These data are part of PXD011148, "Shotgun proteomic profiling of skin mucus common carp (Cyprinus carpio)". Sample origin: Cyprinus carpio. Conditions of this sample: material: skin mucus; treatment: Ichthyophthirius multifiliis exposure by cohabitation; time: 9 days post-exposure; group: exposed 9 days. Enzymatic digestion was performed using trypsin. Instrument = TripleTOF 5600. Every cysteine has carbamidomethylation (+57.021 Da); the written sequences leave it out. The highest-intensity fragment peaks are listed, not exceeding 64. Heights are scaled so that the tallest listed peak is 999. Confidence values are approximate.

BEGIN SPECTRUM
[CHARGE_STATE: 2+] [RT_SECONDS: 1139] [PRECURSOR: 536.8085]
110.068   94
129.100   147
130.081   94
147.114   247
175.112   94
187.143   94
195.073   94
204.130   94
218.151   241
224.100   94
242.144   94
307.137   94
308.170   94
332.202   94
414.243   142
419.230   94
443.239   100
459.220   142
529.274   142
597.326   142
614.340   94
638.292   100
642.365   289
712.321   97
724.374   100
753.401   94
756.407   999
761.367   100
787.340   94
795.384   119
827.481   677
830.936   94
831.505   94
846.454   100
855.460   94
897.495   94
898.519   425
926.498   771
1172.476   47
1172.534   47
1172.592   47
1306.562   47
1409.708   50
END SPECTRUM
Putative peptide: SGRDLLNVAK (99%)
Formula: C45H81N15O15; Share of listed intensity explained: 58%; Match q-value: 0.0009; Measured neutral mass: 1071.602 Da; Order not shown by the fragments: S1-L5
Peak labels:
147.114  y1
218.151  y2
414.243  y4-NH3
419.230  b8-H2O²⁺
529.274  b5
642.365  b6
756.407  b7
827.481  a8
855.460  b8
898.519  a9
926.498  b9